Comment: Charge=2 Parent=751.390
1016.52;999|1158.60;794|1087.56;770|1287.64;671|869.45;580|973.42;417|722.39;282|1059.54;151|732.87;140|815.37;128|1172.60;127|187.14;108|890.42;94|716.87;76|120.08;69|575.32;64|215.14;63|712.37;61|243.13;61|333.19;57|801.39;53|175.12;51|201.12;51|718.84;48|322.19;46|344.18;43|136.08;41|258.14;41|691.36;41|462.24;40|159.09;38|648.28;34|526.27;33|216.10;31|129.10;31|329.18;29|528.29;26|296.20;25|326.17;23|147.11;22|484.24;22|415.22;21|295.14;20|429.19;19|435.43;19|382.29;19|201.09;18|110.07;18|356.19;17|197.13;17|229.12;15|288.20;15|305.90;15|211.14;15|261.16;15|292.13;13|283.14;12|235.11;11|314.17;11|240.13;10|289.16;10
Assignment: TLEAAFFFIEGTR - 99%
Monoisotopic mass: 1500.7613 Da | Bonds covered: 10 of 12 | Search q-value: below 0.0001 | Protein match: Nucleolar protein 9 (BN1205_086490, V4YZN6) | Protein positions: 919-931 | Neutral mass: 1500.765 Da | Order not shown by the fragments: T1-L2, G11-T12
Interpreted peaks: 120.08 is imm F | 175.12 is y(1) | 187.14 is a(2) | 197.13 is b(2)-18 | 201.09 is int(EA) | 215.14 is b(2) | 261.16 is int(FI) | 295.14 is int(FF) | 314.17 is int(LEA) | 326.17 is b(3)-18 | 333.19 is y(3) | 344.18 is b(3) | 415.22 is b(4) | 462.24 is y(4) | 575.32 is y(5) | 722.39 is y(6) | 869.45 is y(7) | 1016.52 is y(8) | 1087.56 is y(9) | 1158.60 is y(10) | 1287.64 is y(11)

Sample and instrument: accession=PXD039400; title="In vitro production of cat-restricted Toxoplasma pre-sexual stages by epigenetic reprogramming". Species listed for the study: Homo sapiens and Toxoplasma gondii RH. Recorded for this sample: strain: RH AP2XII-1 mAID / AP2XI-2 mAID; material: infected human foreskin fibroblast cells; genotype: AP2XII-1 and AP2XI-2 conditional double knockdown (auxin-inducible degron); treatment: indole-3-acetic acid (AP2 depletion); time: 48 h; medium: DMEM with 10% fetal bovine serum. Protease: trypsin. Acquisition instrument: Q Exactive HF.